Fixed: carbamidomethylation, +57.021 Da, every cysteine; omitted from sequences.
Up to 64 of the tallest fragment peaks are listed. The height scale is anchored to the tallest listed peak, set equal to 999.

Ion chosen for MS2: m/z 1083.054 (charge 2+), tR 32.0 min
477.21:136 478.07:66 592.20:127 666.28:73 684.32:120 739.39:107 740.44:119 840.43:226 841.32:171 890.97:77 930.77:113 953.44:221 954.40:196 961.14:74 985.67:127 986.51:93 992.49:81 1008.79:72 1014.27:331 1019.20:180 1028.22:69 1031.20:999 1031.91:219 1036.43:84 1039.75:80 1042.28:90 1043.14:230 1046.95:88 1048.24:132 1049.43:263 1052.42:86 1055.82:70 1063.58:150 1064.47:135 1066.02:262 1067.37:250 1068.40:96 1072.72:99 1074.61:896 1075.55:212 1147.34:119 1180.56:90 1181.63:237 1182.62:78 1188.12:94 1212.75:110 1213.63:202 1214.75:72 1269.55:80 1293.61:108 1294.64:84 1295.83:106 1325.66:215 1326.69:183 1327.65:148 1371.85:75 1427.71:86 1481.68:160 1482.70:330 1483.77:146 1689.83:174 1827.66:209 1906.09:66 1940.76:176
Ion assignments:
477.21,y5
592.20,y6
666.28,b6-H2O
684.32,b6
739.39,y7
840.43,y8
953.44,y9
985.67,b9
986.51,b9 isotope
1019.20,y19++
1049.43,y10-NH3
1180.56,y11
1212.75,b11
1293.61,y12
1294.64,y12 isotope
1325.66,b12
1326.69,b12 isotope
1481.68,y14
Peptide call: KPITEDSTLNLLTFDSEGGK
Probability: 0.90
Next best: none in contention
Modifications: none; Elemental formula: C94H153N23O35; Matched intensity: 25%; Bonds covered: 9 of 19; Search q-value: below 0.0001

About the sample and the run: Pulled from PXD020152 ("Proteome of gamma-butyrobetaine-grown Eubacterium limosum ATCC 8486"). The specimen is from Eubacterium limosum. The sample: strain: ATCC 8486; genome: CP019962.1; material: cells; treatment: gamma-butyrobetaine as growth substrate; dose: 50 mM; medium: defined anaerobic low salt medium. For digestion, trypsin was used. Which instrument? Orbitrap Fusion. MS2 resolution: low (0.5 m/z tolerance).